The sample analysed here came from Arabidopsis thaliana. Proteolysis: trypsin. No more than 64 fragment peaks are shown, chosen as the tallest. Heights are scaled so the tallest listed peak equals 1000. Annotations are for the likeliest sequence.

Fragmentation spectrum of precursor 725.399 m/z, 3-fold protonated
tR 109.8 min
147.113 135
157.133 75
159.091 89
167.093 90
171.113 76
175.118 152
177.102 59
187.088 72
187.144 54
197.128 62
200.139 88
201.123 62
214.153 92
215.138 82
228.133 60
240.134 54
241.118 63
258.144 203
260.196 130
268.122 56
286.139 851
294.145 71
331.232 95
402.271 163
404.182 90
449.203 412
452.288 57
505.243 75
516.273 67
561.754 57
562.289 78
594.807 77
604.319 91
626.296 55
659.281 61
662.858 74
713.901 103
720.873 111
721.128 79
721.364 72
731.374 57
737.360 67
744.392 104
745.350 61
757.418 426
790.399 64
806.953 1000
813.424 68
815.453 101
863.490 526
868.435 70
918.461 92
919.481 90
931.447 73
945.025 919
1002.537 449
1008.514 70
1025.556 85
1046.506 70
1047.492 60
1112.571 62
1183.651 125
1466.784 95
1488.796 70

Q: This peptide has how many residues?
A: Peptide length = 20 residues.

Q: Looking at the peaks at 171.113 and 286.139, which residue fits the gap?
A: The difference is 115.026, which corresponds to aspartate (D), residue mass 115.027.

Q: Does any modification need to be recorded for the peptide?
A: Yes, the peptide bears carbamidomethylation on the N-terminus.

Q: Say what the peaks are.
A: 147.113 -> y1, 171.113 -> b1, 200.139 -> int. NL-CO, 228.133 -> int. NL, 258.144 -> a2, 260.196 -> y2, 286.139 -> b2, 331.232 -> y3, 402.271 -> y4, 449.203 -> b3, 562.289 -> b4, 713.901 -> y14++, 757.418 -> y15++, 806.953 -> y16++, 815.453 -> y8, 863.490 -> y17++, 945.025 -> y18++, 1002.537 -> y19++

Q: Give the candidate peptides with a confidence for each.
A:
* (+57.02)-LDYLVSSRPTAVNLADAALK: 90%

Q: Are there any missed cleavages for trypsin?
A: It has none.

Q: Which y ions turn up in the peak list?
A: y1, y2, y3, y4, y8, y14, y15, y16, y17, y18 and y19.